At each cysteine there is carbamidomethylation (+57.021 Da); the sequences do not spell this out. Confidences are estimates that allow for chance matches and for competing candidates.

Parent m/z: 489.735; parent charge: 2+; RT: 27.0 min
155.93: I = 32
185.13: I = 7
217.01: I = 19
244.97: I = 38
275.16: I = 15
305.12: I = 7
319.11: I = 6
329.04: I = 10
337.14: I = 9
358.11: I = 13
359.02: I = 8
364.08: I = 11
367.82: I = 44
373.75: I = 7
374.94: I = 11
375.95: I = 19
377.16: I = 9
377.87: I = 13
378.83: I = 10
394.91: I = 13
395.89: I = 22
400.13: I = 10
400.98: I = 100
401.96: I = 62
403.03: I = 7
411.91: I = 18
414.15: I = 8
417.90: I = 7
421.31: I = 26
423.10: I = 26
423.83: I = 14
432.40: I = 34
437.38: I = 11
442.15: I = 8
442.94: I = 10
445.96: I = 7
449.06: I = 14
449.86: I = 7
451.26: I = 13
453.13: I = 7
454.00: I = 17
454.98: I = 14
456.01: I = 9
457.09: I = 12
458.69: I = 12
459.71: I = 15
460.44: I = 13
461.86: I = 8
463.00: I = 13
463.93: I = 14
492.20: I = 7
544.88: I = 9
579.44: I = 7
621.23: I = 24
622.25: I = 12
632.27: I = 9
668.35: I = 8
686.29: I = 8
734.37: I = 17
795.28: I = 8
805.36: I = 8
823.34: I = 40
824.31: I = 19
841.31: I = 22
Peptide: DELEKAHH
Posterior probability: 0.99
Modifications: none
Explained intensity: 32%
Cleavages seen: 7 of 7
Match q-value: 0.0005
Protein match: Heat shock protein 78, mitochondrial (hsp78, O74402)
Precursor neutral mass: 977.455 Da
Order taken from the database: none
Peak labels: y(1) +H (155.93); y(3) +AH (364.08); y(4) +K (492.20); y(5) +E (621.23); y(6) +L (734.37); y(6)²⁺ (367.82); y(7)²⁺ +E (432.40); b(2) +DE (244.97); b(3) +L (358.11); b(6) +EKA (686.29); b(7) +H (823.34); b(6)-H2O (668.35); b(7)-H2O (805.36); a(2) (217.01); y(5) iso1 (622.25); b(7) iso1 (824.31)

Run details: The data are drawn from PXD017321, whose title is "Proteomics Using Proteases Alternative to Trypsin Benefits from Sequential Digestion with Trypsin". The specimen is from Schizosaccharomyces pombe OY26. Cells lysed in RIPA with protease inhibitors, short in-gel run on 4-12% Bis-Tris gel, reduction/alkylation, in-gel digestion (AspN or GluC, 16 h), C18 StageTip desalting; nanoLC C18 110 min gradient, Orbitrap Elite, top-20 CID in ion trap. The protease used was Asp-N. Instrument: LTQ Orbitrap Elite, CID. Fragment masses are of low resolution, good to about 0.5 m/z.